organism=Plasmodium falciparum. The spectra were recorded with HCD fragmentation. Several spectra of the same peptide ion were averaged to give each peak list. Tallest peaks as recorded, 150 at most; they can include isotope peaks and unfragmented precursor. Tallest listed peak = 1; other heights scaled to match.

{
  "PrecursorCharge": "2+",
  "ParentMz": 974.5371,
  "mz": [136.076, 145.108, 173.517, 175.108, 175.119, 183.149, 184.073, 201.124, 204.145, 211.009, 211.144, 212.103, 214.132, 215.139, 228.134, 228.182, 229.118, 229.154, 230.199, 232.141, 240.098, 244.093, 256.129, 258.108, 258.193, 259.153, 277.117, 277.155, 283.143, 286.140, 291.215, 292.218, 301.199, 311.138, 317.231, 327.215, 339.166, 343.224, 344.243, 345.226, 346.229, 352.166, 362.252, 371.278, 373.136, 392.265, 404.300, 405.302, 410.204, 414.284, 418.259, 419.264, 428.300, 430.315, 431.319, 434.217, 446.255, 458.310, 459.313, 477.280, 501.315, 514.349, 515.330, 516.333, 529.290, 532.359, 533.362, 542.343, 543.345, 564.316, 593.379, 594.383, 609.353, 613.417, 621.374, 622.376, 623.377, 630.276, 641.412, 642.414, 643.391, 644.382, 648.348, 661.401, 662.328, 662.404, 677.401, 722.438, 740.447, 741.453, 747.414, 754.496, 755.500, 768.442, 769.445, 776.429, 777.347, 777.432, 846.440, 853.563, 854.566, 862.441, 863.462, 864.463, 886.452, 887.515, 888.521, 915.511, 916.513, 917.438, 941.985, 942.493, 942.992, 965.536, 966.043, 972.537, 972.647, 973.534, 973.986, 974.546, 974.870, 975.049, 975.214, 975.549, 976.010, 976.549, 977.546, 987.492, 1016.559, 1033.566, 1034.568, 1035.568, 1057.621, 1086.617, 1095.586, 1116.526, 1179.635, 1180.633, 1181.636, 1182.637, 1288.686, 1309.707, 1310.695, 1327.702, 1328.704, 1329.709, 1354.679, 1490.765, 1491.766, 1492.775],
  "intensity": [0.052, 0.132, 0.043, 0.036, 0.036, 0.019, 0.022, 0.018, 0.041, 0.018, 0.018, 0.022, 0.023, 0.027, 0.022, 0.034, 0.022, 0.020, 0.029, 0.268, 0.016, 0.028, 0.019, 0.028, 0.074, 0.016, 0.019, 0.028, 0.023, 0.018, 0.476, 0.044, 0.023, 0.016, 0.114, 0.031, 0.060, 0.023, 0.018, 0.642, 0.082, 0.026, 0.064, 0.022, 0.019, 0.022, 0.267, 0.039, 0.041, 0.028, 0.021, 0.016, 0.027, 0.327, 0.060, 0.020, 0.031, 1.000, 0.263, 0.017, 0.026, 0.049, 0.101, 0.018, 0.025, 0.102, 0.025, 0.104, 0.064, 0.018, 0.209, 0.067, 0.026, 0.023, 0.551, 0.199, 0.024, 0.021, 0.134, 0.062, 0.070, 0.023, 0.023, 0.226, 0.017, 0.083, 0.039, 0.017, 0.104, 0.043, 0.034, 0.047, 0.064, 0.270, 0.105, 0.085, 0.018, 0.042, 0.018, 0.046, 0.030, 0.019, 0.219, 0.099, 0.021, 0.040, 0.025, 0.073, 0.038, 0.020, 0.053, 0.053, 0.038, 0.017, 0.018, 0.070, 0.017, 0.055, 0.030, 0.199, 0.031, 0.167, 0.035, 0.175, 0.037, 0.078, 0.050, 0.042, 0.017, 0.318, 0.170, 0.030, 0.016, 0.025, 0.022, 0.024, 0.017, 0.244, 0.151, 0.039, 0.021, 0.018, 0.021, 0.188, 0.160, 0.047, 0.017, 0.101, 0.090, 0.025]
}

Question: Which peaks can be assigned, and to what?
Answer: 291.215 -> y1 | 404.300 -> y2 | 532.359 -> y3 | 661.401 -> y4 | 776.429 -> y5 | 863.462 -> y6 | 1033.566 -> y8 | 1180.633 -> y9 | 1327.702 -> y10 | 1490.765 -> y11 | 232.141 -> b1 | 345.226 -> b2 | 458.310 -> b3 | 621.374 -> b4 | 768.442 -> b5 | 915.511 -> b6 | 972.537 -> b7 | 514.349 -> y3-18 | 515.330 -> y3-17 | 643.391 -> y4-18 | 846.440 -> y6-17 | 327.215 -> b2-18 | 204.145 -> a1 | 317.231 -> a2 | 430.315 -> a3 | 593.379 -> a4 | 740.447 -> a5 | 887.515 -> a6 | 965.536 -> precursor-18^2+ | 974.546 -> precursor^2+ | 201.124 -> int(LS) | 240.098 -> int(EQ-18) | 258.108 -> int(EQ) | 277.155 -> int(LY) | 283.143 -> int(YF-28) | 311.138 -> int(YF) | 352.166 -> int(FFG) | 373.136 -> int(DEQ) | 136.076 -> immonium Y | 145.108 -> tag ion | 292.218 -> y1 13C | 346.229 -> b2 13C | 405.302 -> y2 13C | 431.319 -> a3 13C | 459.313 -> b3 13C | 516.333 -> y3-17 13C | 533.362 -> y3 13C | 594.383 -> a4 13C | 622.376 -> b4 13C | 623.377 -> b4 13C2 | 662.404 -> y4 13C | 741.453 -> a5 13C | 769.445 -> b5 13C | 777.432 -> y5 13C | 864.463 -> y6 13C | 888.521 -> a6 13C | 916.513 -> b6 13C | 966.043 -> precursor-18^2+ 13C | 973.534 -> b7 13C | 975.049 -> precursor^2+ 13C | 975.549 -> precursor^2+ 13C2 | 1034.568 -> y8 13C | 1035.568 -> y8 13C2 | 1181.636 -> y9 13C | 1182.637 -> y9 13C2 | 1328.704 -> y10 13C | 1329.709 -> y10 13C2 | 1491.766 -> y11 13C | 1492.775 -> y11 13C2

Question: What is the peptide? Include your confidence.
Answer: [iTRAQ4plex]-SLLYFFGLSDEQIK[iTRAQ4plex]
Confidence: very high, 99%

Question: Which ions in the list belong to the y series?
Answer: y1, y2, y3, y4, y5, y6, y8, y9, y10 and y11.